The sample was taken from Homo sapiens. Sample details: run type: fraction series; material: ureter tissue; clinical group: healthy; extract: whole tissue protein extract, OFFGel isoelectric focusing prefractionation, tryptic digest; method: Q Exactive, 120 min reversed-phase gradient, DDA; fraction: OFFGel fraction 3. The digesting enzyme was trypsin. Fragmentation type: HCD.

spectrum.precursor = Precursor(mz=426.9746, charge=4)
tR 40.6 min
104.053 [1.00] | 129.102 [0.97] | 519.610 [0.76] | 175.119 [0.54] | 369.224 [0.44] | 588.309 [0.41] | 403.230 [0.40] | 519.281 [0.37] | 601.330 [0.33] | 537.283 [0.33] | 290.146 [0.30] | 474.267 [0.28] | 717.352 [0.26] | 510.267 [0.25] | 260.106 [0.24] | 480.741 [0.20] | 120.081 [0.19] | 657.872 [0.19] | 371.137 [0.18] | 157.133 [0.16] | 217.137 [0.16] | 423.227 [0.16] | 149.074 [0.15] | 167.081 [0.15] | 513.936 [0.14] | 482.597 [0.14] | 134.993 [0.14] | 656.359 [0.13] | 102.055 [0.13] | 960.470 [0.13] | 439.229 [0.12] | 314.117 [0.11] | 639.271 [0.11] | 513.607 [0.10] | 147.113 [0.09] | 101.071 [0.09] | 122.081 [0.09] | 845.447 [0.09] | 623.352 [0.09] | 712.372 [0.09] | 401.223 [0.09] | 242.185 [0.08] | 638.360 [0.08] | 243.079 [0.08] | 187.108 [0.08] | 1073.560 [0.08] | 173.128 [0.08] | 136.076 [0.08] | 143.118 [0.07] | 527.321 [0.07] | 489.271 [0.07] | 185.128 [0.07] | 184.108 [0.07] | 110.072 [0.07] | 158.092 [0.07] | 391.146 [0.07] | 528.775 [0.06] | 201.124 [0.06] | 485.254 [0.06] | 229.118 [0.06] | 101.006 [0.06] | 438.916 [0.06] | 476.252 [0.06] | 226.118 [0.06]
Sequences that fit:
  MQMLKLDKENALDR, uncertain, 50%
  MQMLKLDKENAIDR, uncertain, 50%
These differ only by I and L, which have the same mass.
Neutral mass: 1703.869 Da
Marked peaks, assuming the first: 175.119 y1 | 290.146 y2 | 403.230 y3 | 474.267 y4 | 588.309 y5 | 717.352 y6 | 845.447 y7 | 423.227 y7++ | 960.470 y8 | 480.741 y8++ | 1073.560 y9 | 537.283 y9++ | 601.330 y10++ | 401.223 y10+++ | 657.872 y11++ | 438.916 y11+++ | 482.597 y12+++ | 260.106 b2 | 391.146 b3 | 158.092 y1-NH3 | 528.775 y9-NH3++ | 243.079 b2-NH3 | 157.133 internal AL-CO | 185.128 internal AL | 201.124 internal LD-CO | 229.118 internal LD | 242.185 internal LK | 101.071 Q immonium | 102.055 E immonium | 104.053 M immonium